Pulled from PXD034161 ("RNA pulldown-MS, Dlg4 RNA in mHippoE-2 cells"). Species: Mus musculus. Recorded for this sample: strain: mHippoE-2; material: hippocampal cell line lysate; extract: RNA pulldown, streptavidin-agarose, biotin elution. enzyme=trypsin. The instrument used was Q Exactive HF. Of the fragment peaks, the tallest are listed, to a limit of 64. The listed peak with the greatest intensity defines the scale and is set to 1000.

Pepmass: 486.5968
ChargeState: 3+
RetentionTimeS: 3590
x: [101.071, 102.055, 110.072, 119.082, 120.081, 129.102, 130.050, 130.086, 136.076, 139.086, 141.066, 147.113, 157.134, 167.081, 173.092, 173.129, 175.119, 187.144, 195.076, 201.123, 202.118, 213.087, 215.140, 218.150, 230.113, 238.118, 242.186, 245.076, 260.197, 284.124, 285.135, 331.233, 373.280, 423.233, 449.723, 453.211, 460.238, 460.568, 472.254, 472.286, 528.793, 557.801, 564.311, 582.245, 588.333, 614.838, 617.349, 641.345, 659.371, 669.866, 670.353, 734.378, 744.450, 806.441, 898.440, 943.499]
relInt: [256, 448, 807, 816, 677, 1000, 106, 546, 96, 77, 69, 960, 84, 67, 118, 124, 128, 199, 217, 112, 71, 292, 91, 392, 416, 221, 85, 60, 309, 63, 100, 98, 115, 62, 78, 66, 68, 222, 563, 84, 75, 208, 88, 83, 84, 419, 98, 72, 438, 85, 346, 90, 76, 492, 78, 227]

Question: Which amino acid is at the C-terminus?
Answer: K = lysine.

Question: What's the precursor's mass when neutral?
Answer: 1456.769 Da, the result of (m/z minus 1.00728) times 3.

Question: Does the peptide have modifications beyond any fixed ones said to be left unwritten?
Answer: No reportable modification.

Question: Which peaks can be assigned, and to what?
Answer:
101.071,imm Q
102.055,imm E
110.072,imm H
120.081,imm F
129.102,y1-H2O
130.086,y1-NH3
147.113,y1
173.092,internal-TA
201.123,y2-NH3
202.118,a2
213.087,b2-NH3
218.150,y2
230.113,b2
285.135,internal-HF
331.233,y3
423.233,internal-TAIH
472.254,y8 2+
528.793,y9 2+
564.311,y10 2+
588.333,y5
614.838,y11 2+
659.371,y6
669.866,y12-H2O 2+
670.353,y12-NH3 2+
806.441,y7
943.499,y8

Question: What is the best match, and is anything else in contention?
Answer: TQTAIHFAEQLAK - 99%

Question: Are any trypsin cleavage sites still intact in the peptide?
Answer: The peptide contains none.

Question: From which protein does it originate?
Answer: RNA 3'-terminal phosphate cyclase (RtcA, Q9D7H3), residues 321 to 333.